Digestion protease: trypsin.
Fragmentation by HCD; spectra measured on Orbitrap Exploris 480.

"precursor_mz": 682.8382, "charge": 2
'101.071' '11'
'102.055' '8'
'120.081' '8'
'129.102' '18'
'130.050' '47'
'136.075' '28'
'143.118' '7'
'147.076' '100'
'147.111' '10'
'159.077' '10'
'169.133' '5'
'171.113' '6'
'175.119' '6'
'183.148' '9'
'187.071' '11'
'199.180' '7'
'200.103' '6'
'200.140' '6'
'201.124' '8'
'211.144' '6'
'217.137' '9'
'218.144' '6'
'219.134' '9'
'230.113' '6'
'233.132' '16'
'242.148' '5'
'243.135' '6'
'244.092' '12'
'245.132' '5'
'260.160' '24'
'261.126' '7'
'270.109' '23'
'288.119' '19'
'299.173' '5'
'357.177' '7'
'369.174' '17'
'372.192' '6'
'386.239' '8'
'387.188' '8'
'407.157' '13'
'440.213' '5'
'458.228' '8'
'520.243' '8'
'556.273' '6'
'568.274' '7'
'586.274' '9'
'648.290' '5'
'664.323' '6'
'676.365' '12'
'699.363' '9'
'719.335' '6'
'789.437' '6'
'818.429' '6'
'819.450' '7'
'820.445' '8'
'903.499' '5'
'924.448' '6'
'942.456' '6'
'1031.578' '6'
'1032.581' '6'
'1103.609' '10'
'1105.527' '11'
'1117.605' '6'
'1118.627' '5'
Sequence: DATVAQIDQYLQ
P(correct): 0.99
Mods: none
Elemental formula: C59H93N15O22
Calculated mass: 1363.6620 Da
Precursor error: -0.1 ppm
Matched intensity: 64%
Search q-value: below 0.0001
Measured neutral mass: 1363.662 Da
Order taken from the database: D1-A2, D8-Q9
Peak annotations: 101.07 [immonium Q], 130.05 [y1-NH3], 136.08 [immonium Y], 143.12 [internal VA-CO], 147.08 [y1], 159.08 [a2], 171.11 [internal VA], 187.07 [b2], 200.10 [internal AQ], 201.12 [internal TV], 242.15 [y2-H2O], 243.14 [y2-NH3], 244.09 [internal DQ], 260.16 [y2], 270.11 [b3-H2O], 288.12 [b3], 299.17 [internal VAQ], 357.18 [internal QID], 369.17 [b4-H2O], 387.19 [b4], 407.16 [internal DQY], 440.21 [b5-H2O], 458.23 [b5], 520.24 [internal IDQY], 568.27 [b6-H2O], 586.27 [b6], 648.29 [y5-H2O], 699.36 [b7], 924.45 [b9-H2O], 942.46 [b9], 1105.53 [b10]